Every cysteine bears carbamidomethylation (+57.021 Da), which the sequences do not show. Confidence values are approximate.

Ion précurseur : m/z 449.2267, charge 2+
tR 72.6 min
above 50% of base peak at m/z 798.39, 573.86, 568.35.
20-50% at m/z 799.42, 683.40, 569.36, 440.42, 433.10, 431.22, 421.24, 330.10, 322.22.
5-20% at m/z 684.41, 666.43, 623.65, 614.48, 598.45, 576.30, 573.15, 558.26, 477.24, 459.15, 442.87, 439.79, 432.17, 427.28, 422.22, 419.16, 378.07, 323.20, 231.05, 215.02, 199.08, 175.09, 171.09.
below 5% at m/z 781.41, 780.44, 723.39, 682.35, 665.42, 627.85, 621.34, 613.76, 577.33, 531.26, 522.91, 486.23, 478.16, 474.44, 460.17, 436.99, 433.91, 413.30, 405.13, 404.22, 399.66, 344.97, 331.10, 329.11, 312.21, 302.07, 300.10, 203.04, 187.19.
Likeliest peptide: VN(deam)DFVFR, 0.99
Mods: deamidation on N2 | Chemical formula: C42H60N10O12 | Theoretical neutral mass: 896.4392 Da | Precursor mass error: -0.4 ppm | Share of listed intensity explained: 65% | Backbone bonds with an ion: 6 of 6 | Protein match: Branched-chain amino acid transport system substrate-binding protein (HNR31_002564, A0A7V9Z872) | Residues: 155-161 | Species: Thermaerobacillus caldiproteolyticus | Order not shown by the fragments: none
Interpreted peaks:
- 798.39: y6
- 568.35: y4
- 421.24: y3
- 322.22: y2
- 799.42: y6 isotope
- 683.40: y5
- 330.10: b3
- 440.42: parent-H2O++
- 569.36: y4 isotope
- 459.15: b4-H2O
- 684.41: y5 isotope
- 422.22: y3 isotope
- 215.02: b2
- 477.24: b4
- 576.30: b5
- 558.26: b5-H2O
- 666.43: y5-NH3
- 175.09: y1
- 780.44: y6-H2O
- 187.19: a2
- 302.07: a3
- 723.39: b6
- 478.16: b4 isotope
- 404.22: y3-NH3
- 665.42: y5-H2O
- 312.21: b3-H2O
- 577.33: b5 isotope

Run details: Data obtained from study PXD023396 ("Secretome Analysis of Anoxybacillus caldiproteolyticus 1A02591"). The biological material was derived from Thermaerobacillus caldiproteolyticus. Sample conditions: strain: 1A02591; material: culture supernatant (secretome); medium: casein medium (0.3% casein, 0.2% yeast extract, artificial seawater, pH 7.5); time: 12 h growth at 55°C; extract: TCA/acetone precipitated proteins, trypsin digest; genome: JAEILW000000000. Proteins were proteolysed with trypsin. Acquisition: CID on LTQ Orbitrap Elite. Fragments were measured at unit resolution, so match them within 0.5 m/z.